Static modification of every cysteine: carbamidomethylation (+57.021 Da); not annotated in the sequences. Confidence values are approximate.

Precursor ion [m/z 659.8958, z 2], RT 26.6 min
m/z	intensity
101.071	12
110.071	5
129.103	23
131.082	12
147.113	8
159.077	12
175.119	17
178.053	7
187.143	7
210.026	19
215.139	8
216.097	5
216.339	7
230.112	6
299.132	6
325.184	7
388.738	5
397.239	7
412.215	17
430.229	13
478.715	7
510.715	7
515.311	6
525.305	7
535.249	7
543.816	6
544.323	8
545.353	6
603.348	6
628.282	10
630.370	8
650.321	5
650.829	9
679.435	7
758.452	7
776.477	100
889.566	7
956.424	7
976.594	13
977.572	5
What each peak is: 101.071: Q immonium, 110.071: H immonium, 129.103: y1-H2O, 147.113: y1, 187.143: a2, 215.139: b2, 216.097: int. QS, 230.112: int. TQ, 325.184: b3-H2O, 388.738: y7++, 412.215: b4-H2O, 430.229: b4, 525.305: b5-H2O, 543.816: y10-H2O++, 544.323: y10-NH3++, 603.348: y11++, 630.370: int. PPGLHK, 679.435: y6, 776.477: y7, 889.566: y8, 976.594: y9
Assignment: LTQSLPPGLHKK (very high, 99%)
Modified residues: none
Molecular formula: C60H103N17O16
Calculated monoisotopic mass: 1317.7769 Da
Matched intensity: 63%
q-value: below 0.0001
Protein match: 60S ribosomal protein L38 (Esi_0164_0030, D7FM71)
Protein's organism: Ectocarpus siliculosus
Neutral mass: 1317.777 Da
Residues whose order the peaks leave open: P7-K11

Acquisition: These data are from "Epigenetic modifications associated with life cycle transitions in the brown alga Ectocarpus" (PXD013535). In terms of species, the sample is from Ectocarpus siliculosus. Enzyme used for proteolysis: trypsin. Data were collected with HCD fragmentation on Q Exactive HF-X.